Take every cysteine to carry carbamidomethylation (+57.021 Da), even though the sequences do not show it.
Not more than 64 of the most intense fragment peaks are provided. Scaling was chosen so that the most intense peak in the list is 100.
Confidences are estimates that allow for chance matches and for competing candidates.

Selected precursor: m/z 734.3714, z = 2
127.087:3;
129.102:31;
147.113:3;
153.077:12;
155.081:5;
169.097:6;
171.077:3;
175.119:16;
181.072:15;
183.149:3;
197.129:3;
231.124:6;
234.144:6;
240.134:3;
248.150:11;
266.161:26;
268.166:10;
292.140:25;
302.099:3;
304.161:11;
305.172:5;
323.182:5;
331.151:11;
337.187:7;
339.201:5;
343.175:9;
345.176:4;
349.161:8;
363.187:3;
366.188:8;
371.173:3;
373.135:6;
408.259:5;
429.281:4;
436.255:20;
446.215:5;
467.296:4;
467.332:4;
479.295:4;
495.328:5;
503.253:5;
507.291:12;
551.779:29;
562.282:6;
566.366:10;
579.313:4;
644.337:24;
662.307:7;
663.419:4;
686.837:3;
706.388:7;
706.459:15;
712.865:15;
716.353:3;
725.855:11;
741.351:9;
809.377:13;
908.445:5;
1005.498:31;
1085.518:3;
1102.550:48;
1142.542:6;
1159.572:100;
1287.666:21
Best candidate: (carb)-HKGPPVFTQEER
Match confidence: 99%
Chemical formula: C64H98N20O20
Mass error: +1.1 ppm
Explained intensity: 58%
Cleavages seen: 9 of 11
Protein match: Ethanolamine-phosphate cytidylyltransferase (PCYT2, Q99447)
Organism: Homo sapiens
Observed mass: 1466.728 Da
Residues the ladder does not order: T8-E10
Matched peaks:
127.087:3 "int(GP-CO)";
129.102:31 "?";
147.113:3 "?";
153.077:12 "a1";
155.081:5 "int(GP)";
169.097:6 "?";
171.077:3 "?";
175.119:16 "y1";
181.072:15 "b1";
183.149:3 "?";
197.129:3 "int(PV)";
231.124:6 "?";
234.144:6 "?";
240.134:3 "?";
248.150:11 "?";
266.161:26 "?";
268.166:10 "?";
292.140:25 "b2-NH3";
302.099:3 "?";
304.161:11 "y2";
305.172:5 "?";
323.182:5 "?";
331.151:11 "?";
337.187:7 "?";
339.201:5 "?";
343.175:9 "?";
345.176:4 "?";
349.161:8 "b3-NH3";
363.187:3 "?";
366.188:8 "b3";
371.173:3 "?";
373.135:6 "?";
408.259:5 "?";
429.281:4 "?";
436.255:20 "?";
446.215:5 "b4-NH3";
467.296:4 "?";
467.332:4 "?";
479.295:4 "?";
495.328:5 "?";
503.253:5 "y8^2";
507.291:12 "?";
551.779:29 "y9^2";
562.282:6 "?";
566.366:10 "?";
579.313:4 "?";
644.337:24 "y11^2";
662.307:7 "y5";
663.419:4 "?";
686.837:3 "?";
706.388:7 "?";
706.459:15 "?";
712.865:15 "?";
716.353:3 "?";
725.855:11 "parent-NH3^2";
741.351:9 "?";
809.377:13 "y6";
908.445:5 "y7";
1005.498:31 "y8";
1085.518:3 "y9-NH3";
1102.550:48 "y9";
1142.542:6 "y10-NH3";
1159.572:100 "y10";
1287.666:21 "y11"

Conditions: The sample analysed here came from Homo sapiens. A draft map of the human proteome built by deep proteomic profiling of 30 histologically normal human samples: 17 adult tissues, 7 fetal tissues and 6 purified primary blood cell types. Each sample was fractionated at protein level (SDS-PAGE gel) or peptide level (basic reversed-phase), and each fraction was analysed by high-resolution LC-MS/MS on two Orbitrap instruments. Experimental condition: clinical group: histologically normal; time: fetal; material: testis; extract: basic reversed-phase peptide fractionation; method: basic reversed-phase fractionation, LTQ Orbitrap Elite; fraction: 25. Proteolysis was carried out with trypsin. For these spectra the fragmentation method was HCD.